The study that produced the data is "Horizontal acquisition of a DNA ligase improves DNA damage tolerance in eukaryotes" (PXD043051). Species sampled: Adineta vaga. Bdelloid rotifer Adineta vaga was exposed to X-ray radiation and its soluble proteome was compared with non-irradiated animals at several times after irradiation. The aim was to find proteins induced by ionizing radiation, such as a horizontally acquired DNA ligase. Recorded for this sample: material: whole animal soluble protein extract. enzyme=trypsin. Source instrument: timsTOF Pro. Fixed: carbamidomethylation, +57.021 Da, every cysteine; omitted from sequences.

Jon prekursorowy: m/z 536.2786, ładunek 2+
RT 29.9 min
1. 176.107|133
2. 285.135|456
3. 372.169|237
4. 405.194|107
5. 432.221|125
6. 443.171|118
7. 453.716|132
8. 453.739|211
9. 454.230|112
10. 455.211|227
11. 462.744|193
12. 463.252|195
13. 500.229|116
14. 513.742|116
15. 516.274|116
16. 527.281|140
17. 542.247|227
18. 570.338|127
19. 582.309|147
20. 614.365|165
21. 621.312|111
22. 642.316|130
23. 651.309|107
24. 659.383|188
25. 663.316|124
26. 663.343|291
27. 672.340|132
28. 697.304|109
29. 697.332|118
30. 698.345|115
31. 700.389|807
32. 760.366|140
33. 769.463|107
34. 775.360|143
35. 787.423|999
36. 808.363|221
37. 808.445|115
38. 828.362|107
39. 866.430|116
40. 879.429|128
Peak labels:
ion	m/z
y(6)	700.389
y(7) +S	787.423
y(8)²⁺ +H	462.744
b(2) +FH	285.135
b(3) +S	372.169
b(5) +PI	582.309
b(6) +D	697.332
y(8)-H2O²⁺	453.739
y(8)-NH3²⁺	454.230
Peptide candidates:
* FHSPIDDIK (very high, 99%)
Mods: none | Calculated mass: 1070.5397 Da | Precursor error: +2.8 ppm | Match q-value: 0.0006 | Precursor neutral mass: 1070.543 Da